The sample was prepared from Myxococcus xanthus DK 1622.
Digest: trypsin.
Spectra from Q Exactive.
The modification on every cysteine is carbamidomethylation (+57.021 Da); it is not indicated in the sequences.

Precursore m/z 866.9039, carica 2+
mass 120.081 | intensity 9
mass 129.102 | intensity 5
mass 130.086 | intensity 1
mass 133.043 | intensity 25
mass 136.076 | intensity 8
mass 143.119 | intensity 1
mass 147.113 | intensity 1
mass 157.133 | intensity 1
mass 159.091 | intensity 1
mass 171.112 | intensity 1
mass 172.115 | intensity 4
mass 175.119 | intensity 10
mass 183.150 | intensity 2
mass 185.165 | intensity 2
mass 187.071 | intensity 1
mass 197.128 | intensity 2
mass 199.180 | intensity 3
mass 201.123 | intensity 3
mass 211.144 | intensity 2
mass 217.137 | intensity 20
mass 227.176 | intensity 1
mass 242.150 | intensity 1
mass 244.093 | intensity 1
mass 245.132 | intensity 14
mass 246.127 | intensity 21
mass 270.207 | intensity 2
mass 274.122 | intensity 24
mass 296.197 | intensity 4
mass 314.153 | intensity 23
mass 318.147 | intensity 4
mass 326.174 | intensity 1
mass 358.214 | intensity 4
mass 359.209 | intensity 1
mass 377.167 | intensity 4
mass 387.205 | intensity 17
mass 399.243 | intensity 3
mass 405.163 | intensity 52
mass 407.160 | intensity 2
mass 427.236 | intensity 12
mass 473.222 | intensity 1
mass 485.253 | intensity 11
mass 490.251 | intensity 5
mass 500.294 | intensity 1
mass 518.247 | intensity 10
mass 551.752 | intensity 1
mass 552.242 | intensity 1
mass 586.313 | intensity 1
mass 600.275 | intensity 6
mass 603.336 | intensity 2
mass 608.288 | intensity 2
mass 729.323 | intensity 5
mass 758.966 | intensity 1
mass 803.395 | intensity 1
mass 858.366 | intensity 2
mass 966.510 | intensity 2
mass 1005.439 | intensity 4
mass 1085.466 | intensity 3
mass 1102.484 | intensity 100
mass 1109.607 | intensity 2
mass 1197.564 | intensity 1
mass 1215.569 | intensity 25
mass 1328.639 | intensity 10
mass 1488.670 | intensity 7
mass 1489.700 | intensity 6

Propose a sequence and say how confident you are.
MLCILPFEEDFYR 0.99

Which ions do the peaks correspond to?
- 1102.484: y8
- 405.163: b3
- 1215.569: y9
- 133.043: immonium C(cam)
- 274.122: int LC
- 246.127: int LC-CO
- 217.137: a2
- 387.205: int LCI
- 245.132: b2
- 485.253: y3
- 175.119: y1
- 1328.639: y10
- 518.247: b4
- 120.081: immonium F
- 136.076: immonium Y
- 1488.670: y11
- 600.275: y4
- 729.323: y5
- 490.251: a4
- 377.167: a3
- 1005.439: y7
- 358.214: int LPF
- 199.180: int IL-CO
- 1085.466: y8-NH3
- 858.366: y6
- 211.144: int LP
- 608.288: y9^2
- 183.150: int LP-CO
- 1197.564: y9-H2O
- 500.294: int LCIL
- 551.752: y8^2
- 227.176: int IL

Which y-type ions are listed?
y1, y3, y4, y5, y6, y7, y8, y9, y10 and y11.

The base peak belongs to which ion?
Identity of m/z 1102.484: y8 - the last 8 residues (PFEEDFYR), charge 1+.